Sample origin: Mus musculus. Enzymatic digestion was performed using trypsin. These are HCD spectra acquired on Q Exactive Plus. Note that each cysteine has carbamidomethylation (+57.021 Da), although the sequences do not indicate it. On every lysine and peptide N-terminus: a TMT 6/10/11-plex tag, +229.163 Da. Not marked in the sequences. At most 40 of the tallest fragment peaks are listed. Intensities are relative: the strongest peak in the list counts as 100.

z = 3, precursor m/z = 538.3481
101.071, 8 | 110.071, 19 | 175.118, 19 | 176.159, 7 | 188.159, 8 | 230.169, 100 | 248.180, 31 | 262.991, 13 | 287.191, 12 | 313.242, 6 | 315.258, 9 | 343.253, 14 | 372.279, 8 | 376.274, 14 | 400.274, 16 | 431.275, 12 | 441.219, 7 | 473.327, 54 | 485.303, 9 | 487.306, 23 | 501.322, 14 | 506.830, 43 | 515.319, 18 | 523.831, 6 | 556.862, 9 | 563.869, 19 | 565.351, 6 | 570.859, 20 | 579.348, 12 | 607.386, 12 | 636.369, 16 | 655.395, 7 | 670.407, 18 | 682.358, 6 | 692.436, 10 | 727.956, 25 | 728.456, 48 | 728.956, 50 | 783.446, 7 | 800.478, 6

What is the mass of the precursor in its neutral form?
1612.022 Da, where the mass equals 3 times (m/z − 1.00728).

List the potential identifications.
GLSPAQKPK
ID confidence: secure
Competing matches: n/a

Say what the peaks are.
230.17 tag ion, 473.33 y2+, 506.83 y5-NH3++, 487.31 b3+, 570.86 b7++, 563.87 y6++, 400.27 b2+, 376.27 y1+, 287.19 b1+, 607.39 y7++, 101.07 imm(Q), 372.28 a2+, 783.45 b6+, 655.40 b5+

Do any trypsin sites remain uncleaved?
No missed sites.